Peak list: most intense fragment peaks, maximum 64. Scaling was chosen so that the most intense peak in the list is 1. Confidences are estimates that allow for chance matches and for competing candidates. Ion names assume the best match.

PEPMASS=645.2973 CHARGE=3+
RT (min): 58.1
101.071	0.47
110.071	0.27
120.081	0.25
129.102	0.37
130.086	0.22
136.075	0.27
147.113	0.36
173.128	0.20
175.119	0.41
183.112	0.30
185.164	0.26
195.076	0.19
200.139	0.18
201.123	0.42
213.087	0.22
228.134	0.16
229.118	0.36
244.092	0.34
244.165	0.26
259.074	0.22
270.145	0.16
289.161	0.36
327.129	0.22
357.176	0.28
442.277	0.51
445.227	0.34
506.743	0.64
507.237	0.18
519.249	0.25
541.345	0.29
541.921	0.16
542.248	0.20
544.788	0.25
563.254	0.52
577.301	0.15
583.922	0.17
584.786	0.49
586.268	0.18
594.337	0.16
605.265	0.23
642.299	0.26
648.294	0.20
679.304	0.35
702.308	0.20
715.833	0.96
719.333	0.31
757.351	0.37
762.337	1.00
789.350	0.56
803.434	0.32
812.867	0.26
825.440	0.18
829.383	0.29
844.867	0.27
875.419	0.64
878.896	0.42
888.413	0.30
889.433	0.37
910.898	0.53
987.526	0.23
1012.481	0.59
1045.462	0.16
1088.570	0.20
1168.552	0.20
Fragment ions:
* 101.071 = immonium Q
* 110.071 = immonium H
* 120.081 = immonium F
* 175.119 = y1
* 200.139 = int(IN-28)
* 201.123 = a2
* 228.134 = int(IN)
* 229.118 = b2
* 244.092 = int(DQ)
* 289.161 = y2
* 357.176 = b3
* 506.743 = y8^2
* 519.249 = y4
* 584.786 = y10^2
* 642.299 = y11^2
* 648.294 = y5
* 702.308 = b6-64
* 715.833 = y12^2
* 757.351 = y13-64^2
* 762.337 = y6
* 789.350 = y13^2
* 844.867 = y14-17^2
* 875.419 = y7
* 878.896 = y15-64^2
* 910.898 = y15^2
* 1012.481 = y8
Sequence: IDQM[Oxidation]FDGVHINETENR (99%)
Modifications: oxidation on M4
Elemental formula: C80H124N24O30S
Calculated monoisotopic mass: 1932.8636 Da
Observed mass: 1932.870 Da

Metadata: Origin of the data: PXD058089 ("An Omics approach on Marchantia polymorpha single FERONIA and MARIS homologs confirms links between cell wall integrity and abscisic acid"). Species: Marchantia polymorpha. Proteolytic enzyme: trypsin. Spectra from Q Exactive Plus, fragmentation method HCD.